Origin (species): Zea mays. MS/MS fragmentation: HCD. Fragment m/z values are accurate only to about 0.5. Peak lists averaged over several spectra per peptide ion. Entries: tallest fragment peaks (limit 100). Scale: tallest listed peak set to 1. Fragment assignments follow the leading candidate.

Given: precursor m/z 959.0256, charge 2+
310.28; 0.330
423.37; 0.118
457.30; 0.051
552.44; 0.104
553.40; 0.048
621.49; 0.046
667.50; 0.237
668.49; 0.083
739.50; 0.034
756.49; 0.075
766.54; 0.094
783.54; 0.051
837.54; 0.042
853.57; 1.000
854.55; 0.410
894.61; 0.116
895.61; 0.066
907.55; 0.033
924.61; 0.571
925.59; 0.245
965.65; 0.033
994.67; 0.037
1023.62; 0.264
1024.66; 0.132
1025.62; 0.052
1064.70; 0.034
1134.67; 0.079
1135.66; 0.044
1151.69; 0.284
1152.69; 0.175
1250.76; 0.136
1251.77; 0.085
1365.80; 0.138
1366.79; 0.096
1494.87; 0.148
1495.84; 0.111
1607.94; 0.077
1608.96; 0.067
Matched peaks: {"y7": 756.49, "y8": 853.57, "y9": 924.61, "y10": 1023.62, "y11": 1151.69, "y12": 1250.76, "y13": 1365.80, "y14": 1494.87, "y15": 1607.94, "b3": 310.28, "b4": 423.37, "b5": 552.44, "b6": 667.50, "b7": 766.54, "b8": 894.61, "b10": 1064.70, "y7-NH3": 739.50, "y9-NH3": 907.55, "y11-NH3": 1134.67, "a9": 965.65, "b5 M+1": 553.40, "b6 M+1": 668.49, "y8 M+1": 854.55, "b8 M+1": 895.61, "y9 M+1": 925.59, "y10 M+1": 1024.66, "y11-NH3 M+1": 1135.66, "y11 M+1": 1152.69, "y12 M+1": 1251.77, "y13 M+1": 1366.79, "y14 M+1": 1495.84, "y15 M+1": 1608.96}
Peptide candidates:
1) PLVIEDVQVAPPQAGEVR [99%]
PTMs: none
Elemental formula: C85H141N23O27
Protein: Alcohol dehydrogenase class-3 (FDH, P93629)
Species: Zea mays